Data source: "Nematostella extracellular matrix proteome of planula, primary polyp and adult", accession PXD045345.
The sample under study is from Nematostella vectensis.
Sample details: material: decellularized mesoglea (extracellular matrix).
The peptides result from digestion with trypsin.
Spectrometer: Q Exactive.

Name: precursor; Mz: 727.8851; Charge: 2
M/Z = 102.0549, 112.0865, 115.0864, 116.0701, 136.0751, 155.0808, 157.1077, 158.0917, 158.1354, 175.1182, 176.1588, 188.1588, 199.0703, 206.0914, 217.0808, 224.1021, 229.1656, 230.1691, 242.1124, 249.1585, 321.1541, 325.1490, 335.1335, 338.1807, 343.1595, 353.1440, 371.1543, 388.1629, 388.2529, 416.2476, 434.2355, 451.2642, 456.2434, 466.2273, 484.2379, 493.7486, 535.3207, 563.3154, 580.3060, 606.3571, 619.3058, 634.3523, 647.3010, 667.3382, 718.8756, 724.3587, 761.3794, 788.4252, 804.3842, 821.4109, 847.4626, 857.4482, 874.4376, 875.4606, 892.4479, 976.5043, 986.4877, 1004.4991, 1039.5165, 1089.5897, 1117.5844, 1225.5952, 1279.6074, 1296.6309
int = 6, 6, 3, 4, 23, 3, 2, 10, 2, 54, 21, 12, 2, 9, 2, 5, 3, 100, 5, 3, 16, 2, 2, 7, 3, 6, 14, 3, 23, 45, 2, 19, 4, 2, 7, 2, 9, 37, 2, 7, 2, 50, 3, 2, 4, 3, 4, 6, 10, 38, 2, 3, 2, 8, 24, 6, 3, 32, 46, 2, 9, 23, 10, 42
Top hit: (+229.16)-WFAPGSEIYR
Confidence in the match: 99%
Elemental formula: C67[13C]4H100N15[15N]O17; Calculated monoisotopic mass: 1453.7557 Da; Error: -0.0 ppm; Matched intensity: 80%; Backbone bonds with an ion: 9 of 9; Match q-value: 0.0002; Species: Nematostella vectensis; Order taken from the database: none
Annotated peaks: 175.1182 y1, 338.1807 y2, 451.2642 y3, 580.3060 y4, 667.3382 y5, 724.3587 y6, 821.4109 y7, 892.4479 y8, 1039.5165 y9, 416.2476 b1, 563.3154 b2, 634.3523 b3, 788.4252 b5, 875.4606 b6, 1004.4991 b7, 1117.5844 b8, 157.1077 y1-H2O, 158.0917 y1-NH3, 321.1541 y2-NH3, 434.2355 y3-NH3, 804.3842 y7-NH3, 874.4376 y8-H2O, 857.4482 b6-H2O, 986.4877 b7-H2O, 388.2529 a1, 535.3207 a2, 606.3571 a3, 847.4626 a6, 976.5043 a7, 1089.5897 a8, 718.8756 prec-H2O^2, 155.0808 int(PG), 199.0703 int(SE-H2O), 217.0808 int(SE), 224.1021 int(PGS-H2O), 242.1124 int(PGS), 371.1543 int(PGSE), 484.2379 int(PGSEI), 647.3010 int(PGSEIY), 102.0549 imm. E, 112.0865 imm. R-NH3, 136.0751 imm. Y, 230.1691 whole tag